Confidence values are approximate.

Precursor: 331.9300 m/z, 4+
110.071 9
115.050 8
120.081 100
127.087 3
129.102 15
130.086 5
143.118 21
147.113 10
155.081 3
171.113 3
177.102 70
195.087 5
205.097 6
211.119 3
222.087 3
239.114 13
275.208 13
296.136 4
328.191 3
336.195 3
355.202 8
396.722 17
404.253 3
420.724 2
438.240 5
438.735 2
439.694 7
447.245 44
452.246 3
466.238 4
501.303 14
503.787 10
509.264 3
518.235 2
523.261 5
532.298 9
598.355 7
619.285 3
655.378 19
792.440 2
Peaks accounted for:
147.113: y1
275.208: y2
404.253: y3
501.303: y4
598.355: y5
655.378: y6
328.191: y6^2+
792.440: y7
396.722: y7^2+
447.245: y8^2+
503.787: y9^2+
336.195: y9^3+
532.298: y10^2+
355.202: y10^3+
205.097: b2
129.102: y1-H2O
130.086: y1-NH3
438.240: y8-H2O^2+
438.735: y8-NH3^2+
177.102: a2
115.050: int GG
127.087: int GP-CO
143.118: int GI-CO
155.081: int GP
171.113: int GI
195.087: int HG
211.119: int TH-CO
239.114: int TH
296.136: int THG
110.071: H immonium
120.081: F immonium
Peptide: GFGGITHGPPEKK - 0.99
PTMs: none
Calculated mass: 1323.6935 Da
Precursor mass error: -2.0 ppm
Bond coverage: 11 of 12
Observed mass: 1323.691 Da
Order not fixed by the main ion series: G1-F2

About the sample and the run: In terms of species, the sample is from Homo sapiens. Proteins were digested with trypsin. Dissociation method: HCD.